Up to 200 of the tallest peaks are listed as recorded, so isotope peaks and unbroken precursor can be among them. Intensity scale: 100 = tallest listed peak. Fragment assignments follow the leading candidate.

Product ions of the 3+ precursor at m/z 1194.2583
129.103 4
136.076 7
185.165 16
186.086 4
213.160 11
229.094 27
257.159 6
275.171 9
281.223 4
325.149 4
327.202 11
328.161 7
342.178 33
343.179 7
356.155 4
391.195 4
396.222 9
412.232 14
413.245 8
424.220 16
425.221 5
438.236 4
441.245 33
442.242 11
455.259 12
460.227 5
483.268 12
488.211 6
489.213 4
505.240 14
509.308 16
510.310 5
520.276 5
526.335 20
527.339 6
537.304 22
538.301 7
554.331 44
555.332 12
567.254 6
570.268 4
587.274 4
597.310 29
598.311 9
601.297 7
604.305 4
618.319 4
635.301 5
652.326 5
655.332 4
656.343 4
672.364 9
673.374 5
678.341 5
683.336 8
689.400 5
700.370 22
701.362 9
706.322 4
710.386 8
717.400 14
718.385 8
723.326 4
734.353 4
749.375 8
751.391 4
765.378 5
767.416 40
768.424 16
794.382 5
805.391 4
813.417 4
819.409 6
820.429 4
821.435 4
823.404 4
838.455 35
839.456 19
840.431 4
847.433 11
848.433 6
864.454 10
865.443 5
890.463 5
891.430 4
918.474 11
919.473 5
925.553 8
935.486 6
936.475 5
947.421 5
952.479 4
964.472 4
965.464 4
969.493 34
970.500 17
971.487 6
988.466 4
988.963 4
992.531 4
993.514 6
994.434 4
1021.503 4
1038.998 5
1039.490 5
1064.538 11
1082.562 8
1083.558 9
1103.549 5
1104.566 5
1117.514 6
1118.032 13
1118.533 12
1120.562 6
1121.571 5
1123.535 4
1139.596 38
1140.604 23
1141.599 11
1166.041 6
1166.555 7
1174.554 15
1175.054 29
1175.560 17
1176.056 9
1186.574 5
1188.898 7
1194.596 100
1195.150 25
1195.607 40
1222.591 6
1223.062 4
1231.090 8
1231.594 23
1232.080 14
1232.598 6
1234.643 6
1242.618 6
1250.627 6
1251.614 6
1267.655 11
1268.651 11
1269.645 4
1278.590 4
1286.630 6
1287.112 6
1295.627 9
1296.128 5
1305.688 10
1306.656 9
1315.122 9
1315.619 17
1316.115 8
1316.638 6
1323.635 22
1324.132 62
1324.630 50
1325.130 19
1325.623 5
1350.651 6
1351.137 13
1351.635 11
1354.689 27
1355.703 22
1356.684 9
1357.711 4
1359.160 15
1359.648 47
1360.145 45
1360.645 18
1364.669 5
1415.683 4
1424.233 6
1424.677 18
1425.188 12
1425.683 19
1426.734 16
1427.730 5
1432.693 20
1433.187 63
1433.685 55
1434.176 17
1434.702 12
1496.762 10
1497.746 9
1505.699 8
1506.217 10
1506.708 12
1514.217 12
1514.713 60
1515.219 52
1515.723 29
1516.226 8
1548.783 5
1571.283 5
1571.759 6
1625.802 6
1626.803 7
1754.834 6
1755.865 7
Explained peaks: y2 +QK (275.171), y3 +H (412.232), y4 +A (483.268), y5 +N (597.310), y6 +I (710.386), y7 +G (767.416), y8 +A (838.455), y9 +M (969.493), y10 +L (1082.562), y11 +G (1139.596), y12 +Q (1267.655), y13 +S (1354.689), y15 +AA (1496.762), y16 +E (1625.802), y16^2 (813.417), y17 +E (1754.834), y22^2 (1117.514), y23^2 +N (1174.554), y24^2 +I (1231.090), y26^2 +GQ (1323.635), y27^2 +A (1359.160), y28^2 +F (1432.693), y29^2 +Y (1514.217), y32^3 +NNL (1123.535), b2 +LV (213.160), b3 +N (327.202), b4 +N (441.245), b5 +L (554.331), b6 +Y (717.400), b7 +F (864.454), b8 +A (935.486), b9 +G (992.531), b10 +Q (1120.562), y1-H2O (129.103), y2-H2O (257.159), y8-NH3 (821.435), y9-NH3 (952.479), y12-NH3 (1250.627), y23-NH3^2 (1166.041), y24-NH3^2 (1222.591), y26-NH3^2 (1315.122), y27-NH3^2 (1350.651), y29-NH3^2 (1505.699), b4-NH3 (424.220), b5-NH3 (537.304), b6-NH3 (700.370), b7-NH3 (847.433), b8-NH3 (918.474), b10-NH3 (1103.549), a2 (185.165), a5 (526.335), a6 (689.400), int GQ (186.086), int NN (229.094), int VNN (328.161), int NNL (342.178), int NLY (391.195), int NNLY (505.240), Imm-Y (136.076), int NNL+i (343.179), b4-NH3+i (425.221), a5+i (527.339), b5+i (555.332), y5+i (598.311), y7+i (768.424), y8+i (839.456), b7-NH3+i (848.433), b8-NH3+i (919.473), y9+i (970.500), y10+i (1083.558), b10+i (1121.571), y11+i (1140.604), y11+2i (1141.599), y23^2+i (1175.054), y23^2+2i (1175.560), y23^2+3i (1176.056), y24^2+i (1231.594), y12+i (1268.651), y12+2i (1269.645), y26-NH3^2+i (1315.619), y26-NH3^2+2i (1316.115), y26^2+i (1324.132), y26^2+2i (1324.630), y26^2+3i (1325.130), y13+i (1355.703), y28^2+i (1433.187), y28^2+2i (1433.685), y28^2+3i (1434.176), y16+i (1626.803)
Peptide candidates:
* LVNNLYFAGQINGTTGYEEAASQGLMAGINAHQK	99%
Formula: C156H242N44O51S | Organism: Cellulophaga lytica | Precursor neutral mass: 3579.753 Da | Order not shown by the fragments: L1-V2, G13-Y17, Q33-K34

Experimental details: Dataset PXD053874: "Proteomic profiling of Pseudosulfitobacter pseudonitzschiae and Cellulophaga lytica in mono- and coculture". Organisms in this study: Cellulophaga lytica and Pseudosulfitobacter pseudonitzschiae. The sample: material: cells from agar colonies; medium: RMAR agar (1.2% agar). The digest was prepared with trypsin. Mass spectrometer: Orbitrap Exploris 480. Fragmentation method: HCD.